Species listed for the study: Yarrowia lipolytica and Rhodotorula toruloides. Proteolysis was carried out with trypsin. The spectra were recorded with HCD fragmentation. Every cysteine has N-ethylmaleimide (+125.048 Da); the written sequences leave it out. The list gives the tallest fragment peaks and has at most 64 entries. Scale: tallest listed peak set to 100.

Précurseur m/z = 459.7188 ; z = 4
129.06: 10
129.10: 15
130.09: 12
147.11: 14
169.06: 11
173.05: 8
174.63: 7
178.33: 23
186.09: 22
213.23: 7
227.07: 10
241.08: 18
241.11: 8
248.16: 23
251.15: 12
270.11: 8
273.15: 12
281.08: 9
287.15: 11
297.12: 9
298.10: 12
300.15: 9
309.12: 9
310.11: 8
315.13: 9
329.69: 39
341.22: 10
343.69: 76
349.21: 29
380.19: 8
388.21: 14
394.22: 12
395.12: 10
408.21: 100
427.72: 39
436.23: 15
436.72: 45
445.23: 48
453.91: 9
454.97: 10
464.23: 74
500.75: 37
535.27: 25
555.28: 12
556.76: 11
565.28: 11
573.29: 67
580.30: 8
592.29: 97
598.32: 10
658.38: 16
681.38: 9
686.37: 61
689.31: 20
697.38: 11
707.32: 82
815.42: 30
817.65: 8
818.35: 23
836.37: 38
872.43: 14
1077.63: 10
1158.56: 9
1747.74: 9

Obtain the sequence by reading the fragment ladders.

Precursor m/z = 459.7188, charge = 4+, neutral mass = 1834.846 Da.

Reading from the C-terminal end, the y series starts at water plus a proton (19.018):
y1 147.11: +128.09 = K
y2 248.16: +101.05 = T
y3 349.21: +101.05 = T
y4 464.23: +115.02 = D
y5 535.27: +71.04 = A
y6 592.29: +57.02 = G
y7 707.32: +115.03 = D
y8 836.37: +129.05 = E
Interval from the last y ion to the full peptide (MH+): 999.48 = residues left unassigned

b-ion ladder, read starting at the N-terminus, from a single proton (1.007):
b2 251.15: +250.14 = a gap consistent with H + L/I
b3 388.21: +137.06 = H
b4 445.23: +57.02 = G
b? 573.29: +128.06 = a gap consistent with Q, or A + G
b? 686.37: +113.08 = L/I
b? 815.42: +129.05 = E
b? 872.43: +57.01 = G

Between the cleavages of b 872.43 and y 836.37, by the precursor mass: 128.06 = Q

Result: {250.14}HG{128.06}LEGQEDGADTTK, incomplete where a mass is shown. Mass does not tell L from I, so L stands for either.

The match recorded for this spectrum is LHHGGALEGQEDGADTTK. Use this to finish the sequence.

250.14: LH, 250.143 by calculation
128.06: GA, 128.059 by calculation
Whole peptide: calculated 1834.845 Da, measured 1834.846.

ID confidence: 99%
Ions assigned:
mz,ion
408.21,b8++
592.29,y6+
707.32,y7+
343.69,b7++
464.23,y4+
573.29,b6+
686.37,b7+
445.23,b4+
436.72,b9++
427.72,b9-H2O++
836.37,y8+
500.75,b10++
815.42,b8+
349.21,y3+
535.27,y5+
248.16,y2+
818.35,y8-H2O+
186.09,int GQ
689.31,y7-H2O+
658.38,a7+
129.10,y1-H2O+
147.11,y1+
872.43,b9+
388.21,b3+
555.28,b6-H2O+
251.15,b2+
130.09,y1-NH3+
556.76,b11-NH3++
565.28,b11++
287.15,b6++
129.06,int GA
315.13,int EGQ
297.12,int EGQ-H2O
300.15,int LEG
173.05,int DG